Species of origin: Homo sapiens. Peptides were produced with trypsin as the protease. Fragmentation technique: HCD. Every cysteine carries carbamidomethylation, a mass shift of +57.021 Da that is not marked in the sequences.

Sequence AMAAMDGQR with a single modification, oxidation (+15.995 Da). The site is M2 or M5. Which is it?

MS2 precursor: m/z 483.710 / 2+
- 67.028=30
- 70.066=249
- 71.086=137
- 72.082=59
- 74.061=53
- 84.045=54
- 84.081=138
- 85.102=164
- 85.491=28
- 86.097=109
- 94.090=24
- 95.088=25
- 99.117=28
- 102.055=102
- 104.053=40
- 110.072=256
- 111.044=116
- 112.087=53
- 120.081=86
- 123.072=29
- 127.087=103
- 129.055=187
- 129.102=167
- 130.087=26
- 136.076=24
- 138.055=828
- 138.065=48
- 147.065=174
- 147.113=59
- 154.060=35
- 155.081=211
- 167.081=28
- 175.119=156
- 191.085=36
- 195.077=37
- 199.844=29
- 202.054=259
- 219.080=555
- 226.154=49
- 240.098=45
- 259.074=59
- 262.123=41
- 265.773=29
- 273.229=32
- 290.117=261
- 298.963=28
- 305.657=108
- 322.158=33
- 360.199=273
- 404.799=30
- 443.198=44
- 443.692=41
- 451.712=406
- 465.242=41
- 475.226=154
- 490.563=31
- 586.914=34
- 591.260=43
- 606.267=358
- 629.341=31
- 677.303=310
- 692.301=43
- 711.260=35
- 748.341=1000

The residue carrying it is M2: AM[Oxidation]AAMDGQR. For b2 at 219.080, y5 at 606.267 and y7 at 748.341, M2 gives a match and placement on M5 gives none.

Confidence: 99%
Matched peaks: {"immonium Q-NH3": 84.045, "immonium M": 104.053, "immonium R-NH3": 112.087, "b2-CH4SO": 155.081, "y1": 175.119, "a2": 191.085, "b2": 219.080, "a3": 262.123, "b3": 290.117, "y3": 360.199, "precursor-CH4SO++": 451.712, "y4": 475.226, "y5": 606.267, "y6": 677.303, "y7": 748.341}